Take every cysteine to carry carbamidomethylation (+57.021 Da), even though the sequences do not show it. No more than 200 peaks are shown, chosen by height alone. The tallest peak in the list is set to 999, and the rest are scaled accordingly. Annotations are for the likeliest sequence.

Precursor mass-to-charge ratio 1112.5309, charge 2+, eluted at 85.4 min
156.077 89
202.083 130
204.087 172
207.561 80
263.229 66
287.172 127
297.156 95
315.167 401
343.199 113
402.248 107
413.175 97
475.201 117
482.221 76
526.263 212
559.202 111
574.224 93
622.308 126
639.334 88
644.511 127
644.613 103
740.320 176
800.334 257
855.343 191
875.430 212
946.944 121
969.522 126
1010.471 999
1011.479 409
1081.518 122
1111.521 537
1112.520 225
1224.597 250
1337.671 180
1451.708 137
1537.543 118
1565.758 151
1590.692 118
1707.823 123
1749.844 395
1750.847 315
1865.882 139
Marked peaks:
* 156.077 = y1 +H
* 559.202 = y4 +QDC
* 800.334 = y6 +LQ
* 1010.471 = y8 +PL
* 1224.597 = y10 +LT
* 1337.671 = y11 +I
* 1451.708 = y12 +N
* 1565.758 = y14 +GG
* 1749.844 = y16 +PS
* 875.430 = y16²⁺
* 202.083 = b2 +NS
* 315.167 = b3 +L
* 475.201 = b4 +C
* 946.944 = y17-NH3²⁺
* 297.156 = b3-H2O
* 287.172 = a3
* 1112.520 = precursor²⁺
* 413.175 = int. PSGGN
* 526.263 = int. PSGGNI
* 1011.479 = y8 isotope
* 1750.847 = y16 isotope
Peptide call: NSLCPSGGNILTPLLQQDCH
Confidence: near certain
Other possibilities: none in contention
Modified residues: only the fixed ones; Chemical formula: C92H150N28O32S2; Calculated monoisotopic mass: 2223.0412 Da; Intensity explained: 64%; From protein: CD81 antigen (Cd81, P35762); Protein positions: 172-191; Protein's organism: Mus musculus; Peptide ends: one end was not made by the enzyme; Order taken from the database: N1-S2, P5-S6, L11-T12, P13-L14, L15-Q16, Q17-C19

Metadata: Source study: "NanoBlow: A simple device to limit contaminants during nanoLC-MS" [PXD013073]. Species: Mus musculus. Conditions of this sample: material: brain tryptic digest; dose: 100 ng peptide injected. The digestion used trypsin. Instrument and fragmentation method: Q Exactive, HCD.